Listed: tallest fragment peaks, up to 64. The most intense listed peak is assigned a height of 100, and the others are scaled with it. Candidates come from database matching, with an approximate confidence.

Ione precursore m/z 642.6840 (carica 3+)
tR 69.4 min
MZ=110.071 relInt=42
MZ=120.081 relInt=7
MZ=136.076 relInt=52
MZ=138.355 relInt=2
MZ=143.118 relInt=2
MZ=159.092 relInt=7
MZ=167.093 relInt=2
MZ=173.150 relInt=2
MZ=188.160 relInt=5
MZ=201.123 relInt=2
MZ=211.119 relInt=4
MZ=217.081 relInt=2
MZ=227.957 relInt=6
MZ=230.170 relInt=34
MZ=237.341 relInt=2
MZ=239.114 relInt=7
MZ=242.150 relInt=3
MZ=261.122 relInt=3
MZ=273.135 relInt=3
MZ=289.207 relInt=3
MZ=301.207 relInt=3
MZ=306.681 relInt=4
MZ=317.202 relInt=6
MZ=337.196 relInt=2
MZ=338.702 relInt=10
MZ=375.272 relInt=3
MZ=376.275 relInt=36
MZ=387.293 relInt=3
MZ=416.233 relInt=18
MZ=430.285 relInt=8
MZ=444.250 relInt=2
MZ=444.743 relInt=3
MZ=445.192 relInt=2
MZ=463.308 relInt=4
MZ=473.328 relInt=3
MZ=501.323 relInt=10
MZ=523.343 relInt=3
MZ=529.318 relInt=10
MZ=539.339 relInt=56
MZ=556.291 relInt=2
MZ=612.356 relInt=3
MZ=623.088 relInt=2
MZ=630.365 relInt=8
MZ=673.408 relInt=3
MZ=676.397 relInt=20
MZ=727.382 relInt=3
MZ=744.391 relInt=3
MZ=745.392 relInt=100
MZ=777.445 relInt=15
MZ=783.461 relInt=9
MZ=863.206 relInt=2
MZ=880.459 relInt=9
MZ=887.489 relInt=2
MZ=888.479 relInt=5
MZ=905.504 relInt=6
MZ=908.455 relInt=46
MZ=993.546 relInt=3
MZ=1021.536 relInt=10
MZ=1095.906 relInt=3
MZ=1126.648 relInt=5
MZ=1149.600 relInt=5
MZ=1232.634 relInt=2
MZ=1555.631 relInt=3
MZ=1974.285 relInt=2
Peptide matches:
1. [TMT6plex]-ADLTDYIQTHYK[TMT6plex] - 99%
Modified residues: a TMT 6/10/11-plex tag on the N-terminus and a TMT 6/10/11-plex tag on K12 | Chemical formula: C82[13C]8H138N18[15N]2O26 | Precursor error: +0.1 ppm | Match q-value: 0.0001 | Source protein: Mitochondrial-processing peptidase subunit beta (UQCR-C1, Q9VFF0) | Position in protein: 207-218 | Precursor neutral mass: 1925.030 Da
Peak assignments:
745.392,b5
539.339,y2
136.076,imm(Y)
908.455,b6
110.071,imm(H)
376.275,y1
230.170,tag ion
676.397,y3
416.233,b2
777.445,y4
338.702,y3^2
1021.536,b7
501.323,a3
529.318,b3
880.459,a6
630.365,b4
239.114,int TH
905.504,y5
888.479,y5-NH3
1149.600,b8
211.119,int TH-CO
444.743,y5-NH3^2
612.356,b4-H2O
727.382,b5-H2O
242.150,int IQ
993.546,a7
301.207,b1
444.250,y5-H2O^2
1232.634,b9-H2O
217.081,int TD
887.489,y5-H2O
445.192,int DLTD

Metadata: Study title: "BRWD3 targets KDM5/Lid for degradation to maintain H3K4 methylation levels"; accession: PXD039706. Species: Drosophila melanogaster. 18-24 h embryos lysed in NP40 buffer; anti-HA magnetic bead IP; methanol/chloroform precipitation, trypsin digestion, TMT10plex labelling, pooled; MudPIT (C18/SCX) nanoLC-MS/MS with data-dependent HCD on Orbitrap. Sample details: material: embryos; time: 18-24 h after egg laying; extract: anti-HA immunoprecipitation; mixed conditions: BRWD3-HA IP and Oregon-R control IP, 3 replicates each. Digestion: trypsin. The peptide ions were fragmented by HCD; the mass spectrometer was Orbitrap Fusion.